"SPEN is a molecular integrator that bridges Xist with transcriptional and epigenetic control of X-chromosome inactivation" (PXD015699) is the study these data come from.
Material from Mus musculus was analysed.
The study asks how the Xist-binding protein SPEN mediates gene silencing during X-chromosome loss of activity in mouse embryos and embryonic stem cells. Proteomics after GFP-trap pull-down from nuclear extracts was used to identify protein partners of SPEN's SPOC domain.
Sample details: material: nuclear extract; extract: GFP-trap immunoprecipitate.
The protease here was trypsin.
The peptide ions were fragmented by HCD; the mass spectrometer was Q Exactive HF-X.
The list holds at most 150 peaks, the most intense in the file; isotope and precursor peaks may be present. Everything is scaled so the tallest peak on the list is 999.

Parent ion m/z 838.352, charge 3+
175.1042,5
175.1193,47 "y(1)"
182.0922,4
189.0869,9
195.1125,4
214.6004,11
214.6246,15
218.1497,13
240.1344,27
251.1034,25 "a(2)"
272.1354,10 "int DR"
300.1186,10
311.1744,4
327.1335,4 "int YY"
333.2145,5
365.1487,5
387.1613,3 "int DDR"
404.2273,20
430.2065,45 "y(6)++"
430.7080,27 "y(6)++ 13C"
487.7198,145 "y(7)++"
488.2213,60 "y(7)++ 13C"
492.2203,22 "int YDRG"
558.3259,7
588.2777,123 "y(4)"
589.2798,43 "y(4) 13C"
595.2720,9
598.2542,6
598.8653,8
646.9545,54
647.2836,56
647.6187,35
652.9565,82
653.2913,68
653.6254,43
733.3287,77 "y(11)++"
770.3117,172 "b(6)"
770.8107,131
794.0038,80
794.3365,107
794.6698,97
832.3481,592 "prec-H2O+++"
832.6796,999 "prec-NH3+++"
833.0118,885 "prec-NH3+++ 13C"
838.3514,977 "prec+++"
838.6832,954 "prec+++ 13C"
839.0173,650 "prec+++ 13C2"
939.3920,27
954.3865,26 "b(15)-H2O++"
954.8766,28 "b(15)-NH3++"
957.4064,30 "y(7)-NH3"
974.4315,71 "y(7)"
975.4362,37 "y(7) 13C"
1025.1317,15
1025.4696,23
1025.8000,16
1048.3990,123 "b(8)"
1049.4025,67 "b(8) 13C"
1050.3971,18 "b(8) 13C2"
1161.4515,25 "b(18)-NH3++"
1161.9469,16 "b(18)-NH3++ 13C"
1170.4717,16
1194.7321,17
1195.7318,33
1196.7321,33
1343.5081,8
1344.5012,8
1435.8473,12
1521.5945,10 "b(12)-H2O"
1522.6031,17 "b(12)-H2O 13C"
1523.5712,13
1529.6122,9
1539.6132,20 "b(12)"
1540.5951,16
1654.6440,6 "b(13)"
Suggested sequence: DYYDRGYDRGYDDRDYYSR, 90%
Formula: C109H145N31O39 | Bond coverage: 6 of 18 | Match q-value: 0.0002 | Taxon: Mus musculus